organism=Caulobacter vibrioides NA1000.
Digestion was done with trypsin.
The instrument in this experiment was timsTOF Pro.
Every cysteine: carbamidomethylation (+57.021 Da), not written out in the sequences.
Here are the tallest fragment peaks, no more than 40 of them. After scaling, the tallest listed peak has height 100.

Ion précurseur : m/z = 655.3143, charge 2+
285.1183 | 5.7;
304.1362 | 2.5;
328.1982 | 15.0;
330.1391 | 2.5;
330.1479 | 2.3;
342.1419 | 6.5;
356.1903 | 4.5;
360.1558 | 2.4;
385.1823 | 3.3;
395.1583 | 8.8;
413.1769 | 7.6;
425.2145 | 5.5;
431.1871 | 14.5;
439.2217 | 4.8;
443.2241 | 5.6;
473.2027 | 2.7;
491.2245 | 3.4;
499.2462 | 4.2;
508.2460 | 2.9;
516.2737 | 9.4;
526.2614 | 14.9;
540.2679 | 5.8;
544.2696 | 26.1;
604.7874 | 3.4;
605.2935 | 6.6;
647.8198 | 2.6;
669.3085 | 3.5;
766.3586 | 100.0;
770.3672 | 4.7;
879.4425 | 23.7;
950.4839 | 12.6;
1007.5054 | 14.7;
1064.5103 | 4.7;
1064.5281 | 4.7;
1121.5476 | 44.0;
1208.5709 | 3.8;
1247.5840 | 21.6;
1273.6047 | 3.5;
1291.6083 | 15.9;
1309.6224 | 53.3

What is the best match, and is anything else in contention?
TSGGGALPETYEK [0.99]

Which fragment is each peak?
  766.3586 y6
  1309.6224 prec
  1121.5476 y11
  544.2696 b7
  879.4425 y7
  526.2614 b7-H2O
  1007.5054 y9
  431.1871 b6
  950.4839 y8
  516.2737 a7
  413.1769 b6-H2O
  342.1419 b5-H2O
  540.2679 y4
  285.1183 b4-H2O
  439.2217 y3
  1064.5281 y10
  770.3672 b9
  1208.5709 y12
  669.3085 y5
  604.7874 y12++
  360.1558 b5